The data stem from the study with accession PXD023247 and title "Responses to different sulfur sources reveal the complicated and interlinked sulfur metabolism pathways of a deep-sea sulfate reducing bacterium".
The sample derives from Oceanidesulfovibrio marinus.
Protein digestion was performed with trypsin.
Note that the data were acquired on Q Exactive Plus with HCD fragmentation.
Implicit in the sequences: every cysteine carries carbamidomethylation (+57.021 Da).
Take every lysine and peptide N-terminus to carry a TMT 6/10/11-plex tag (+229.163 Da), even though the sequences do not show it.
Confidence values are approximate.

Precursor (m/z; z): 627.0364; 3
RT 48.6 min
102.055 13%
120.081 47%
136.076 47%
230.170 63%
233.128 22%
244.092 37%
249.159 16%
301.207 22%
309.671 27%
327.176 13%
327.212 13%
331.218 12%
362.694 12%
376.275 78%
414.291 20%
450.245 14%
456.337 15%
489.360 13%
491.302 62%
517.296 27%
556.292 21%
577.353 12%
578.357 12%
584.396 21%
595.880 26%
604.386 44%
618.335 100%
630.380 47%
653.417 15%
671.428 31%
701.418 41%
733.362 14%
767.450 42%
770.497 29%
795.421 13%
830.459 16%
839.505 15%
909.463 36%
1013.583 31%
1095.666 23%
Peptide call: LIQSVQDVYLDK, 99%
Molecular formula: C80[13C]8H145N17[15N]2O25 | Mass error: +0.3 ppm | Intensity explained: 41% | Backbone bonds with an ion: 9 of 11 | Protein's organism: Oceanidesulfovibrio marinus | Measured neutral mass: 1878.087 Da | Order not shown by the fragments: L1-I2, Q6-D7
Matched peaks:
- 376.275: y1
- 491.302: y2
- 604.386: y3
- 767.450: y4
- 456.337: b2
- 584.396: b3
- 671.428: b4
- 770.497: b5
- 1013.583: b7
- 653.417: b4-18
- 136.076: immonium Y
- 230.170: cleaved tag